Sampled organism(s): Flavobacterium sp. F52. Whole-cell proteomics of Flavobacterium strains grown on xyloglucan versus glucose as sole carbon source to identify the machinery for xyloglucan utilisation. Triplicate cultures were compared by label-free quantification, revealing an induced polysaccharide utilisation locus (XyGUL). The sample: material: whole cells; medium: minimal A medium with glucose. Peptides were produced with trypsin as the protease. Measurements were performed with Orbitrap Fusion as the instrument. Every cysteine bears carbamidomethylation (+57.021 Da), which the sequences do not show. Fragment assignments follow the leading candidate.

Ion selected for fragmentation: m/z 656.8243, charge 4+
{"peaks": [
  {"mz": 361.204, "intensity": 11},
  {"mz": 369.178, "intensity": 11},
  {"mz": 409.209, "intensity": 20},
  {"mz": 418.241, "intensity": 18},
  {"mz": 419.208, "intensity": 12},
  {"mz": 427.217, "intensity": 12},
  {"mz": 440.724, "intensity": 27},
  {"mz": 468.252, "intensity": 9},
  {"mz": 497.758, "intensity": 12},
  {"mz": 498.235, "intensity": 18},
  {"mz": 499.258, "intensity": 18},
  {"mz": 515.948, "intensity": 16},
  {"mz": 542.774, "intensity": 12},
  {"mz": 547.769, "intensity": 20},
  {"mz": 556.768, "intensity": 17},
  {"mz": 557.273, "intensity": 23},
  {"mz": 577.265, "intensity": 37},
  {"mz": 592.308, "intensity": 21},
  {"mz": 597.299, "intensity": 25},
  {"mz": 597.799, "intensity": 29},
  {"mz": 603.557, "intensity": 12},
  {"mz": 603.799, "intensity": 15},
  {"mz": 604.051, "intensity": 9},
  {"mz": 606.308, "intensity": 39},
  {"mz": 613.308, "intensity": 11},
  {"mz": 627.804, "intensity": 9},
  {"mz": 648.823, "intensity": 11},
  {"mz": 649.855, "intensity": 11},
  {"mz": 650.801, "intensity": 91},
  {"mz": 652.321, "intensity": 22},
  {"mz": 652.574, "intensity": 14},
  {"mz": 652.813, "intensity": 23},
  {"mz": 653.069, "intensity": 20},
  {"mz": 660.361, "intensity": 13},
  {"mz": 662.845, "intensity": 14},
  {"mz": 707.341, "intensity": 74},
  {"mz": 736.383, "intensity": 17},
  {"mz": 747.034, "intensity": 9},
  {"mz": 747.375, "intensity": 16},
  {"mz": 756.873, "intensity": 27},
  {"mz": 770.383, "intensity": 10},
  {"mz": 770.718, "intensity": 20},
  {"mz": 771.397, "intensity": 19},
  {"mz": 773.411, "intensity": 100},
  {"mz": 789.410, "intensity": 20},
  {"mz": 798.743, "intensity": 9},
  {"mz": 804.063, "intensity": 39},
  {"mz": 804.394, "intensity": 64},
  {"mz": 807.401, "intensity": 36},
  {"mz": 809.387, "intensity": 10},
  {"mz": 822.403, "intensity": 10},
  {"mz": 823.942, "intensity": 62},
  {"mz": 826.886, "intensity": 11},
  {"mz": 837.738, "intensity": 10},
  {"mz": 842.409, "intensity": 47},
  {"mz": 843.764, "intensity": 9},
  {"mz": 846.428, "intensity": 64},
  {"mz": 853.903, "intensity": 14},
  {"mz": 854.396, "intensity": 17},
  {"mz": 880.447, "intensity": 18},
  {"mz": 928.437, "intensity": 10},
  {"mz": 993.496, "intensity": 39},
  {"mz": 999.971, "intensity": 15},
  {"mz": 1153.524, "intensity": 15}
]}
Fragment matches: 418.241 y3 +KDR | 660.361 y5 +EL | 789.410 y6 +E | 846.428 y7 +G | 993.496 y8 +F | 1153.524 y9 +C | 577.265 y9 2+ | 650.801 y10 2+ +F | 707.341 y11 2+ +I | 756.873 y12 2+ +V | 807.401 y13 2+ +T | 770.383 y19 3+ | 804.063 y20 3+ +T | 842.409 y21 3+ +D | 880.447 b8 | 440.724 b8 2+ | 556.768 b10 2+ +MT | 606.308 b11 2+ +V | 662.845 b12 2+ +I | 736.383 b13 2+ +F | 771.397 y6-H2O | 369.178 b4-H2O | 547.769 b10-H2O 2+ | 597.299 b11-H2O 2+ | 597.799 b11-NH3 2+ | 652.321 p-H2O 4+ | 652.574 p-NH3 4+ | 557.273 b10 2+ isotope | 770.718 y19 3+ isotope | 804.394 y20 3+ isotope
Putative IDs:
* VDTALKHDMTVIFCFGEELKDR 0.99
Modified residues: only the fixed ones
Monoisotopic mass: 2623.2774 Da
Mass error: -3.6 ppm
Cleavages seen: 14 of 21
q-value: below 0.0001
Observed mass: 2623.268 Da
Residues whose order the peaks leave open: A4-D8, E18-L19, K20-R22